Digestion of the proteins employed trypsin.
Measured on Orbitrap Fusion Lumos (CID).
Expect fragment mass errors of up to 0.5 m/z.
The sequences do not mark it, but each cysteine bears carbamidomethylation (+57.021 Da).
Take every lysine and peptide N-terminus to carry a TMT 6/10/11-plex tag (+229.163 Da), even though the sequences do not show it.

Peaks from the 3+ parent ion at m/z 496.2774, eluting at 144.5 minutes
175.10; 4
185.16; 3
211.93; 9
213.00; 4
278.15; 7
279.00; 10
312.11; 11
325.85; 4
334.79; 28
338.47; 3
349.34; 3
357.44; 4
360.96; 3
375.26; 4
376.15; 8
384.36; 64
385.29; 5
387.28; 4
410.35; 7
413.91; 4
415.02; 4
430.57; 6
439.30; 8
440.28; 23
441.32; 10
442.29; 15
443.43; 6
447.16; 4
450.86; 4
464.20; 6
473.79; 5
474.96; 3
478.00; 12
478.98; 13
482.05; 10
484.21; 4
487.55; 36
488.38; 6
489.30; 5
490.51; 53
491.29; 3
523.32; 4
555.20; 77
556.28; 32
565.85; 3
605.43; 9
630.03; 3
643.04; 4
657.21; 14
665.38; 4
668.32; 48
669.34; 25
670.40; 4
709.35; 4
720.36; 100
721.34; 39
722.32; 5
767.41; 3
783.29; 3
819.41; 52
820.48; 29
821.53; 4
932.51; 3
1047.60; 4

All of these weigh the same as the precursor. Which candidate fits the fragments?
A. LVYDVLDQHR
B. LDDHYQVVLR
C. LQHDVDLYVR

Candidate A: LVYDVLDQHR. Matched b and y ions stand at 18 for A, 3 for B and 4 for C.

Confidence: 99%
Peak labels: 175.10 -> y1, 278.15 -> y4^2, 312.11 -> y2, 334.79 -> y5^2, 384.36 -> y6^2, 410.35 -> b5^2, 440.28 -> y3, 442.29 -> b2, 490.51 -> parent-18^3, 523.32 -> y8^2, 555.20 -> y4, 556.28 -> y4 iso1, 605.43 -> b3, 657.21 -> b9^2, 668.32 -> y5, 669.34 -> y5 iso1, 720.36 -> b4, 721.34 -> b4 iso1, 767.41 -> y6, 819.41 -> b5, 820.48 -> b5 iso1, 932.51 -> b6, 1047.60 -> b7